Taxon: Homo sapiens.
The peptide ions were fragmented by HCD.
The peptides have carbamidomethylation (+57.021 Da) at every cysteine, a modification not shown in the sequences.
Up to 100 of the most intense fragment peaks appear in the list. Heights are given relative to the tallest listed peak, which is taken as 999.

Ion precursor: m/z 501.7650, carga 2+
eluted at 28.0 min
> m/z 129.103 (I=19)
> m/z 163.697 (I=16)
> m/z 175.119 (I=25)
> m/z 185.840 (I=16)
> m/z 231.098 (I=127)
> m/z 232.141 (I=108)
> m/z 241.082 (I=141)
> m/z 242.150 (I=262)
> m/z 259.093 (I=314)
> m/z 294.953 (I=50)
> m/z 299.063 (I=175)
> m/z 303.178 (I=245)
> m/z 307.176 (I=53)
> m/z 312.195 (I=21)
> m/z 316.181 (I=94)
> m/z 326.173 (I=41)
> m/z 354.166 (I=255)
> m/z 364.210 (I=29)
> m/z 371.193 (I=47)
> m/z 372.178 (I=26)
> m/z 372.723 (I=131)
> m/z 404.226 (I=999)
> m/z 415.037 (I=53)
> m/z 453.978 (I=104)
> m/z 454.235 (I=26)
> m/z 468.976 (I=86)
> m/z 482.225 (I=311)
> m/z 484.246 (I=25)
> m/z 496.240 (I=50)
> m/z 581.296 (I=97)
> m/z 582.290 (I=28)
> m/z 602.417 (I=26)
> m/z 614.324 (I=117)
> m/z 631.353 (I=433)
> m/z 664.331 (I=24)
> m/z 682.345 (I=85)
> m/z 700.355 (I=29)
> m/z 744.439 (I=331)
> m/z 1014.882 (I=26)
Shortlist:
1. EELQVTAGR (0.99)
PTMs: none | Monoisotopic mass: 1001.5142 Da | Share of listed intensity explained: 84%
Annotated peaks: 175.119 y1, 232.141 y2, 303.178 y3, 404.226 y4, 631.353 y6, 316.181 y6++, 744.439 y7, 372.723 y7++, 259.093 b2, 372.178 b3, 700.355 b6, 614.324 y6-NH3, 307.176 y6-H2O++, 364.210 y7-NH3++, 241.082 b2-H2O, 354.166 b3-H2O, 482.225 b4-H2O, 581.296 b5-H2O, 682.345 b6-H2O, 231.098 a2, 242.150 int. LQ, 371.193 int. ELQ